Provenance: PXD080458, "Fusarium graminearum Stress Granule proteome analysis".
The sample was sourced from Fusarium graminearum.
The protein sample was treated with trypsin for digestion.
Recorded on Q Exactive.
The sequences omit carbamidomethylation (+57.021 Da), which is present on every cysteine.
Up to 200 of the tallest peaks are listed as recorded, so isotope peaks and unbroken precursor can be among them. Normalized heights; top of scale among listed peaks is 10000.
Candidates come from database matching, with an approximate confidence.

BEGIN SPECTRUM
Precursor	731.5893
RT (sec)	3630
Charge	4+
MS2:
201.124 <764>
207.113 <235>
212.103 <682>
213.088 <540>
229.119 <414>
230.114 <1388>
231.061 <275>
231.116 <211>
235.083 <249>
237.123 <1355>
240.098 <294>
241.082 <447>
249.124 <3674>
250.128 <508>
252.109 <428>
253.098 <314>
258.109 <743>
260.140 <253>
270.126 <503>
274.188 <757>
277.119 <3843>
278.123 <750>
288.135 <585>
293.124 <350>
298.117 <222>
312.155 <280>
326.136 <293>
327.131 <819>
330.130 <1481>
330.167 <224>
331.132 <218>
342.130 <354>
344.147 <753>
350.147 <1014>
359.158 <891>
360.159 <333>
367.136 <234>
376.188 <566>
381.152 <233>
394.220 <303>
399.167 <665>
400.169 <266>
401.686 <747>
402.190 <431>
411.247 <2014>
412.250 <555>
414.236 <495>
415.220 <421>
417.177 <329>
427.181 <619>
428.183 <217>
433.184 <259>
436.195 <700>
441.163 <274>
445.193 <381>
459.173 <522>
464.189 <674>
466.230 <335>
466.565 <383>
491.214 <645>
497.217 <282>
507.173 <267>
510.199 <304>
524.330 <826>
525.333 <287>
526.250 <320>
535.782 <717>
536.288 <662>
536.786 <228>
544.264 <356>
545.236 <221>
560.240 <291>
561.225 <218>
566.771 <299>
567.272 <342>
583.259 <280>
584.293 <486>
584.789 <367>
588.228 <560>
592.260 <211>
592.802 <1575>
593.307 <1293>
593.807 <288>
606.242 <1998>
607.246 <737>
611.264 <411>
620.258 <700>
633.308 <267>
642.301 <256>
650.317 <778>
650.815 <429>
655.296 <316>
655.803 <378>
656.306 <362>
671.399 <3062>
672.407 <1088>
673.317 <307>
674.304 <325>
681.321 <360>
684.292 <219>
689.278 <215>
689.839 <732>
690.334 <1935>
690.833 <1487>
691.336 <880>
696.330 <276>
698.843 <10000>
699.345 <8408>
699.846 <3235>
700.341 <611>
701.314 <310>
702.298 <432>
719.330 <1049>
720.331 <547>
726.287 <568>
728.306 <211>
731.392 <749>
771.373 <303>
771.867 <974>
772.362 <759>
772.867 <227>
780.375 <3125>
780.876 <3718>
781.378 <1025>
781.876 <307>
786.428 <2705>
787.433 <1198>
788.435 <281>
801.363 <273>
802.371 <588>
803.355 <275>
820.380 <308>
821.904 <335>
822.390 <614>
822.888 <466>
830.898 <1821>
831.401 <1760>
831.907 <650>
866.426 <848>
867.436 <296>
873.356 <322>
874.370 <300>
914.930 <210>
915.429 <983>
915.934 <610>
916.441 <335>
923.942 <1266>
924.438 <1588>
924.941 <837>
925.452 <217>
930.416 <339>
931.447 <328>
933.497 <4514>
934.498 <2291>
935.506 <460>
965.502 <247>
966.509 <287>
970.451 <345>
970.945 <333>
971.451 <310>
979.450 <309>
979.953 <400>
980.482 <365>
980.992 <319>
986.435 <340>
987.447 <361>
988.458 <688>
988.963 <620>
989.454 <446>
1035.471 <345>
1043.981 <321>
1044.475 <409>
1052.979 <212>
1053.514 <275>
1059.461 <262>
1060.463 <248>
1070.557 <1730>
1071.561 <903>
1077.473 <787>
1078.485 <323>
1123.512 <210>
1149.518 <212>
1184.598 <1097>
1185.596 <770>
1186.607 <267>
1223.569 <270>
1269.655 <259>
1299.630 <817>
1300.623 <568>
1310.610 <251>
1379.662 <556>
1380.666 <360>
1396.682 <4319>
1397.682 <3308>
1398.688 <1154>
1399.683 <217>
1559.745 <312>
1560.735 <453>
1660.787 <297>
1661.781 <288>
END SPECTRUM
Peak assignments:
274.188	y2 +VR
411.247	y3 +H
524.330	y4 +I
671.399	y5 +F
786.428	y6 +D
933.497	y7 +F
1070.557	y8 +H
535.782	y8++
1184.598	y9 +N
592.802	y9++
1299.630	y10 +D
650.317	y10++
1396.682	y11 +P
698.843	y11++
466.230	y11+++
1559.745	y12 +Y
780.375	y12++
1660.787	y13 +T
830.898	y13++
923.942	y14++ +W
988.458	y15++ +E
277.119	b2 +FE
376.188	b3 +V
491.214	b4 +D
606.242	b5 +D
719.330	b6 +I
820.380	b7 +T
1077.473	b9 +QE
394.220	y3-NH3
584.293	y9-NH3++
1379.662	y11-NH3
689.839	y11-H2O++
690.334	y11-NH3++
771.373	y12-H2O++
771.867	y12-NH3++
822.390	y13-NH3++
914.930	y14-H2O++
915.429	y14-NH3++
979.450	y15-H2O++
1043.981	y16-NH3++
588.228	b5-H2O
701.314	b6-H2O
802.371	b7-H2O
930.416	b8-H2O
1059.461	b9-H2O
249.124	a2
691.336	a6
201.124	int(EV-CO)
212.103	int(TQ-H2O)
213.088	int(PD)
229.119	int(EV)
230.114	int(TQ)
231.061	int(DD)
240.098	int(QE-H2O)
252.109	int(NH)
258.109	int(QE)
260.140	int(WT-CO)
270.126	int(WT-H2O)
288.135	int(WT)
312.155	int(DIT-H2O)
326.136	int(EVD-H2O)
327.131	int(PDN)
330.130	int(VDD)
330.167	int(DIT)
344.147	int(EVD)
359.158	int(TQE)
367.136	int(DNH)
399.167	int(EWT-H2O)
417.177	int(EWT)
445.193	int(DDIT)
459.173	int(EVDD)
464.189	int(PDNH)
545.236	int(TQEW)
726.287	int(PDNHFD)
231.116	int(TQ) isotope
250.128	a2 isotope
278.123	b2 isotope
331.132	int(VDD) isotope
360.159	int(TQE) isotope
400.169	int(EWT-H2O) isotope
412.250	y3 isotope
466.565	y11+++ isotope
525.333	y4 isotope
536.288	y8++ isotope
536.786	y8++ 2nd isotope
593.307	y9++ isotope
593.807	y9++ 2nd isotope
607.246	b5 isotope
650.815	y10++ isotope
672.407	y5 isotope
690.833	y11-NH3++ isotope
699.345	y11++ isotope
699.846	y11++ 2nd isotope
700.341	y11++ 3rd isotope
720.331	b6 isotope
772.362	y12-NH3++ isotope
772.867	y12-NH3++ 2nd isotope
780.876	y12++ isotope
781.378	y12++ 2nd isotope
781.876	y12++ 3rd isotope
787.433	y6 isotope
788.435	y6 2nd isotope
822.888	y13-NH3++ isotope
831.401	y13++ isotope
831.907	y13++ 2nd isotope
915.934	y14-NH3++ isotope
916.441	y14-NH3++ 2nd isotope
924.438	y14++ isotope
924.941	y14++ 2nd isotope
934.498	y7 isotope
935.506	y7 2nd isotope
979.953	y15-H2O++ isotope
988.963	y15++ isotope
1044.475	y16-NH3++ isotope
1060.463	b9-H2O isotope
1071.561	y8 isotope
1078.485	b9 isotope
1185.596	y9 isotope
1186.607	y9 2nd isotope
1300.623	y10 isotope
1380.666	y11-NH3 isotope
1397.682	y11 isotope
1398.688	y11 2nd isotope
1399.683	y11 3rd isotope
1560.735	y12 isotope
1661.781	y13 isotope
Call: FEVDDITQEWTYPDNHFDFIHVR - confident
PTMs: none
Chemical formula: C135H183N33O41
Monoisotopic mass: 2922.3249 Da
Explained intensity: 83%
Backbone bonds with an ion: 20 of 22
From protein: Methyltransferase (FUG_LOCUS220780, A0A4U9EWZ7)
Residues: 156-178
Species: Gibberella zeae